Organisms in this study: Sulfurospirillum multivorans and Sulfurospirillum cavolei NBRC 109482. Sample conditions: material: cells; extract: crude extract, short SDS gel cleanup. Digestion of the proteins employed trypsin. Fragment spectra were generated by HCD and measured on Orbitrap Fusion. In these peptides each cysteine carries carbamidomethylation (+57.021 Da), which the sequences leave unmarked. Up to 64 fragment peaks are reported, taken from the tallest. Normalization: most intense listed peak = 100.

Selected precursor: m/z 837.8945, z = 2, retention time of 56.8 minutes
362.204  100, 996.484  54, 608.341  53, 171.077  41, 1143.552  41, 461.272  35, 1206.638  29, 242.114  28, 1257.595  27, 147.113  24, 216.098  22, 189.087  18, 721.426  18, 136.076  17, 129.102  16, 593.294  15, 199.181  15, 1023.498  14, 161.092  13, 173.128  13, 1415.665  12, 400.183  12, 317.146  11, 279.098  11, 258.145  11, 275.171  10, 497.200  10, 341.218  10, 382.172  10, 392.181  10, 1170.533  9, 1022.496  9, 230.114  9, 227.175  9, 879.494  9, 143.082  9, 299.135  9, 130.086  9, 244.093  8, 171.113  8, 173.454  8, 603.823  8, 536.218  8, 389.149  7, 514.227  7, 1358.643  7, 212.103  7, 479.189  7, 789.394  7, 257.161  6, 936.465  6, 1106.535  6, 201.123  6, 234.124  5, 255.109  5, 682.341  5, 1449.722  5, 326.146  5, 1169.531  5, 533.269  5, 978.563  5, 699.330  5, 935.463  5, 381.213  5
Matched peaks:
147.113  y1
275.171  y2
362.204  y3
461.272  y4
608.341  y5
721.426  y6
996.484  y8
1143.552  y9
1257.595  y10
1358.643  y11
1415.665  y12
189.087  b2
317.146  b4
129.102  y1-H2O
130.086  y1-NH3
257.161  y2-H2O
258.145  y2-NH3
699.330  y12-H2O²⁺
171.077  b2-H2O
242.114  b3-H2O
299.135  b4-H2O
400.183  b5-H2O
514.227  b6-H2O
161.092  a2
212.103  TAG-H2O internal
216.098  TN internal
230.114  TAG internal
389.149  CDI internal
536.218  FCDI internal
Possible identities:
1) STAGTNFCDIFVSQK - 99%
Monoisotopic mass: 1673.7719 Da | Mass error: +1.5 ppm | Bond coverage: 12 of 14 | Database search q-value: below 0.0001 | From protein: N-acetyl-gamma-glutamyl-phosphate reductase (argC, A0AA86DYD9) | Species: Sulfurospirillum multivorans